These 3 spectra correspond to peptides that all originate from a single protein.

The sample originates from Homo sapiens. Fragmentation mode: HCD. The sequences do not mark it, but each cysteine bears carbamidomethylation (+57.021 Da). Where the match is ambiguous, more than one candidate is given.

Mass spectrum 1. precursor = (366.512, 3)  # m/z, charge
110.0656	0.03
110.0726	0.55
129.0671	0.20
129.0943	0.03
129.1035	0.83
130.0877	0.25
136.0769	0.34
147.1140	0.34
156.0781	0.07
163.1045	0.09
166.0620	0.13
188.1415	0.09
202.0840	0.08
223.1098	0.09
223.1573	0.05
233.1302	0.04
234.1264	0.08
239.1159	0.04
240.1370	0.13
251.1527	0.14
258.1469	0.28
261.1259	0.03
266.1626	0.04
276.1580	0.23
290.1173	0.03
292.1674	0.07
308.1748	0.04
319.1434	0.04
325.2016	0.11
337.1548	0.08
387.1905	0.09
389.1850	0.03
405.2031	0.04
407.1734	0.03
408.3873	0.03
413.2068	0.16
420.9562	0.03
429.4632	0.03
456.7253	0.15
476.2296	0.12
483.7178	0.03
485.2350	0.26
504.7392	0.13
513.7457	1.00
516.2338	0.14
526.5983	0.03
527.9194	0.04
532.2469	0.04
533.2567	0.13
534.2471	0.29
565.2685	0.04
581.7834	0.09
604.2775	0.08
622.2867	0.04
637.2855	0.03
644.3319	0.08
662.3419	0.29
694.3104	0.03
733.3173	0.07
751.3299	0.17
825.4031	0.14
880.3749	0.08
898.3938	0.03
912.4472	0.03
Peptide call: AGGSYKEEEK 0.99
Marked peaks: b2 (129.0671), y1-H2O (129.1035), y1-NH3 (130.0877), imm Y (136.0769), y1 (147.1140), internal GGS (202.0840), y2-H2O (258.1469), y2 (276.1580), internal YK (292.1674), y3-H2O (387.1905), y3 (405.2031), y6²⁺ (413.2068), y7²⁺ (456.7253), y8-H2O²⁺ (476.2296), y8²⁺ (485.2350), y9-H2O²⁺ (504.7392), y9²⁺ (513.7457), y4-H2O (516.2338), y4 (534.2471), y5-H2O (644.3319), y5 (662.3419), y6 (825.4031), y7 (912.4472)

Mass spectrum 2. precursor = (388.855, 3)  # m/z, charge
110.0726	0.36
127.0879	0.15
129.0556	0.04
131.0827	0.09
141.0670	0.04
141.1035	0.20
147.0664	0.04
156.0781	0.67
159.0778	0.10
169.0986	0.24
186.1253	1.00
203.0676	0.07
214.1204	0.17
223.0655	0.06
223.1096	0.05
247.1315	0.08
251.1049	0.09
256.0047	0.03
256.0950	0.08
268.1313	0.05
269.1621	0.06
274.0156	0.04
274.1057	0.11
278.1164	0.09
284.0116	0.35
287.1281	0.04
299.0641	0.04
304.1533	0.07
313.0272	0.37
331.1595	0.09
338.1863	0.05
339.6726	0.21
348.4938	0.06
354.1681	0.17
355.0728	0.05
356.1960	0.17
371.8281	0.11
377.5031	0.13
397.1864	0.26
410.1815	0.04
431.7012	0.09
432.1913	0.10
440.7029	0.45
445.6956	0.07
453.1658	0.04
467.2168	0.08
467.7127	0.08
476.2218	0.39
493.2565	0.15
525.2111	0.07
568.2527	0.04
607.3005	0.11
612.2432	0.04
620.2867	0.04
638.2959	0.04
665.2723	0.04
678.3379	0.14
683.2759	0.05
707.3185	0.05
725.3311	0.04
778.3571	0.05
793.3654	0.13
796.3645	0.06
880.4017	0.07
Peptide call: NVASDANHSLH 0.99
Marked peaks: imm H (110.0726), internal AS-CO (131.0827), internal AS-H2O (141.0670), y1 (156.0781), internal AS (159.0778), a2 (186.1253), internal SD (203.0676), b2 (214.1204), y4²⁺ (247.1315), internal ASD-H2O (256.0950), b3-NH3 (268.1313), y2 (269.1621), internal ASD (274.1057), y5²⁺ (304.1533), y6-NH3²⁺ (331.1595), y3-H2O (338.1863), y6²⁺ (339.6726), y3 (356.1960), y7²⁺ (397.1864), internal ANHS (410.1815), y8-H2O²⁺ (431.7012), y8-NH3²⁺ (432.1913), y8²⁺ (440.7029), y9-H2O²⁺ (467.2168), y9-NH3²⁺ (467.7127), y9²⁺ (476.2218), y4 (493.2565), y5 (607.3005), y6 (678.3379), y7 (793.3654), y8 (880.4017)

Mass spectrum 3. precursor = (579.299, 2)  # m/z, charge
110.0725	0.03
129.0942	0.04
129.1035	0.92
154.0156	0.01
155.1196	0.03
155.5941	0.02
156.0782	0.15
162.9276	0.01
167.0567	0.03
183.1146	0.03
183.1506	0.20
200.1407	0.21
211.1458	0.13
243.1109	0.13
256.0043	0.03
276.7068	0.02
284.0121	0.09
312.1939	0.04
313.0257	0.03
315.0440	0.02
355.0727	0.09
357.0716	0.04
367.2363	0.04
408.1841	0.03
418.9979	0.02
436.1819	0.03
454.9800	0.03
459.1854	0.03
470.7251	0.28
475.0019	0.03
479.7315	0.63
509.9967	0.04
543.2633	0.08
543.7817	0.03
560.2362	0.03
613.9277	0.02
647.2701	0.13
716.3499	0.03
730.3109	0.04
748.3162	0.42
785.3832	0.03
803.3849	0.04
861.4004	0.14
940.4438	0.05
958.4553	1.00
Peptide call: AKPLTSTSESH 0.99
Marked peaks: imm H (110.0725), y1 (156.0782), b2-NH3 (183.1146), internal PL-CO (183.1506), b2 (200.1407), internal PL (211.1458), y2 (243.1109), internal PLT (312.1939), y4 (459.1854), y9-H2O²⁺ (470.7251), y9²⁺ (479.7315), y10²⁺ (543.7817), y5 (560.2362), y6 (647.2701), y7-H2O (730.3109), y7 (748.3162), y8 (861.4004), y9-H2O (940.4438), y9 (958.4553)

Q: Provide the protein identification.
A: Zinc finger and BTB domain-containing protein 39 (ZBTB39, O15060).

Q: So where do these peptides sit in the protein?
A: AKPLTSTSESH (131-141), AGGSYKEEEK (178-187), NVASDANHSLH (188-198).

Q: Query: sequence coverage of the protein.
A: 4% of the sequence (32 out of 712 residues).